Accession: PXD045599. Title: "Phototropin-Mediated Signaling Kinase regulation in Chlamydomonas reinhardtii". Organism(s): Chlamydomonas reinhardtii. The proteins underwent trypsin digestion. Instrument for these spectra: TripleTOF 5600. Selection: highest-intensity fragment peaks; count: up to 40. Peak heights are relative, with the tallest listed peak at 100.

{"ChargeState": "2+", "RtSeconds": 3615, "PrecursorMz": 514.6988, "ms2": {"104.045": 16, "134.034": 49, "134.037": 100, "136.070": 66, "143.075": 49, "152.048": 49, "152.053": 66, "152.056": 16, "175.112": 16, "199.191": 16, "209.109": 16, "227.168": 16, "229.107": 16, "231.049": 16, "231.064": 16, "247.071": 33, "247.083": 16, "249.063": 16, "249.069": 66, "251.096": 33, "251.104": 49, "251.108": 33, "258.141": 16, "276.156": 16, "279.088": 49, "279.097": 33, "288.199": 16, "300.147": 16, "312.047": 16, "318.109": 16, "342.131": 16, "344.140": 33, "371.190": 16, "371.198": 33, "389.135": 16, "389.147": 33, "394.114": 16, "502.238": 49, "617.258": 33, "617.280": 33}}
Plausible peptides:
#1 AAMDLDYDD - very likely
Modified residues: none | Formula: C42H61N9O19S | Mass error: +2.5 ppm | Bond coverage: 4 of 8 | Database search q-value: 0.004 | Source protein: Plastid lipid-associated protein/fibrillin conserved domain-containing protein (CHLRE_02g143667v5, A0A2K3E4L0) | Protein positions: 410-418 | Organism: Chlamydomonas reinhardtii | Measured neutral mass: 1027.383 Da
Identified fragments: y2-H2O 231.06 | y2 249.07 | b4 389.15 | b5 502.24 | b6 617.26